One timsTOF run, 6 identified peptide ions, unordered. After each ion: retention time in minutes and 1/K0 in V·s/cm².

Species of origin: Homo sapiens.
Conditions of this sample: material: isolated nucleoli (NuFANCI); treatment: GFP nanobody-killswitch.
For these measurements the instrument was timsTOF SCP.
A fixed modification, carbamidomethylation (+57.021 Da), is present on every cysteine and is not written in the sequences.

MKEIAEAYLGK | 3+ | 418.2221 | 26.5 min | 0.777
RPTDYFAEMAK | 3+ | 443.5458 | 30.1 min | 0.731
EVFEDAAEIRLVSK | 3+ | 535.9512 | 37.3 min | 0.816
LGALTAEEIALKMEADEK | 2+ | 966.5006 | 43.5 min | 1.215
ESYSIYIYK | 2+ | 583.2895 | 34.0 min | 0.915
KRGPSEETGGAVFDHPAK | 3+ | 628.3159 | 14.2 min | 0.883